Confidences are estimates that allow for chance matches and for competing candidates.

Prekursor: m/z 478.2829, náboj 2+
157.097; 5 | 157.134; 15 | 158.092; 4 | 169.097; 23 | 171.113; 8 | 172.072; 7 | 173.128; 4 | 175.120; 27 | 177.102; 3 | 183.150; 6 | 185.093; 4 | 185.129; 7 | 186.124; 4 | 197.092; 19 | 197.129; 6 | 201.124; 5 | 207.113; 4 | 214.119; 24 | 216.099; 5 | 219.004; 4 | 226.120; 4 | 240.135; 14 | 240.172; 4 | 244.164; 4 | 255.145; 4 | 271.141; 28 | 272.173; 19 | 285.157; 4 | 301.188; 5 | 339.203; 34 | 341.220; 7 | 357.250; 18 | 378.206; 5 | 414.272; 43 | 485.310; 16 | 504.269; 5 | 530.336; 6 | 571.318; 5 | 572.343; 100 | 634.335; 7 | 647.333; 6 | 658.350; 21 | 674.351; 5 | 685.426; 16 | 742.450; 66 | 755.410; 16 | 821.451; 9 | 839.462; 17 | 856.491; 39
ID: VNGISAGPIK
Probability: 99%
PTMs: none
Elemental formula: C42H74N12O13
Error: +1.5 ppm
Explained intensity: 65%
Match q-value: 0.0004
Stretches of unproven order: P8-K10
Explained peaks:
357.250,y3
414.272,y4
485.310,y5
572.343,y6
685.426,y7
742.450,y8
856.491,y9
214.119,b2
271.141,b3
839.462,y9-NH3
197.092,b2-NH3
186.124,a2
171.113,internal-GI
172.072,internal-NG
173.128,internal-IS-CO
201.124,internal-IS
216.099,internal-SAG
226.120,internal-AGP
285.157,internal-NGI
339.203,internal-AGPI

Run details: Proteolytic enzyme: trypsin. Mass spectrometer: Q Exactive.